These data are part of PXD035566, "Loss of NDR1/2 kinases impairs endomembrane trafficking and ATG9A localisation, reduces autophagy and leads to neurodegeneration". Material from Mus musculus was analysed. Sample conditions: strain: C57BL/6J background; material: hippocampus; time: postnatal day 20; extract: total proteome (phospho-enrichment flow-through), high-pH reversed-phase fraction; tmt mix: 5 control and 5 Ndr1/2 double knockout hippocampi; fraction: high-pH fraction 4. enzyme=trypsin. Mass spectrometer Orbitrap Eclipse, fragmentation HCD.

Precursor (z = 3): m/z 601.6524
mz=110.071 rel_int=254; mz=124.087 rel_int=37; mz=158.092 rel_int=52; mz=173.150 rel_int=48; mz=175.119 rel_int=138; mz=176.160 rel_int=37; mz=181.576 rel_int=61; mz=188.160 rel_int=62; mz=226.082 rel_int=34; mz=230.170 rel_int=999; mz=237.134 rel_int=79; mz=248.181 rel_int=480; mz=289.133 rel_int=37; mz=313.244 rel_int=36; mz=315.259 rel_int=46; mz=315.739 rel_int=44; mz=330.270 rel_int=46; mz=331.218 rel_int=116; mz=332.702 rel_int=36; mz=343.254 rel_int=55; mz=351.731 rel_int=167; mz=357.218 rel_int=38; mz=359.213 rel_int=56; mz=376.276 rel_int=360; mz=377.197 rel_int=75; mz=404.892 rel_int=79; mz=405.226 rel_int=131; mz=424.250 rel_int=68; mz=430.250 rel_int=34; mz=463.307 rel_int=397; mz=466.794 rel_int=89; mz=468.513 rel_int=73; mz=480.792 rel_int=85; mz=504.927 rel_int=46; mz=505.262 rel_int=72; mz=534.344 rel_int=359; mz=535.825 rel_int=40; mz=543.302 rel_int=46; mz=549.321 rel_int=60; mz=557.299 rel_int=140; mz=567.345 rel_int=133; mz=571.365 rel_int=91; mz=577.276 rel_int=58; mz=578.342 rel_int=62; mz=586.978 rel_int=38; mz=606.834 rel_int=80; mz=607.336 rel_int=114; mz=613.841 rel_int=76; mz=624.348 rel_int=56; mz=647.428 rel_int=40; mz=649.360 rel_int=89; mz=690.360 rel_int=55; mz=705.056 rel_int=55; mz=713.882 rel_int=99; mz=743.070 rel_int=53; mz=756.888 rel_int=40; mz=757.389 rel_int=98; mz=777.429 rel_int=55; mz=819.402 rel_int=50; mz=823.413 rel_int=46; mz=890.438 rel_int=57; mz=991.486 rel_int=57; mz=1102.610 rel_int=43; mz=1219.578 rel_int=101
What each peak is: y1-NH3 (158.092) | y1 (175.119) | tag ion (230.170) | y2-NH3 (289.133) | b1 (331.218) | b4-NH3++ (332.702) | y3 (377.197) | b8++ (557.299) | b3-NH3 (567.345) | y5 (577.276) | b9++ (613.841) | b10++ (649.360) | y6 (690.360) | b11++ (713.882) | y7 (819.402) | y8 (890.438) | y9 (991.486) | y11 (1219.578)
Peptide candidates:
#1 (+229.16)-TPRPMTAELAEAMR [very high, 99%]
PTMs: a TMT 6/10/11-plex tag on the N-terminus; Molecular formula: C73[13C]4H132N21[15N]O23S2; Theoretical neutral mass: 1801.9382 Da; Matched intensity: 35%; Species: Mus musculus; Residues the ladder does not order: P2-R3, P4-M5, A12-M13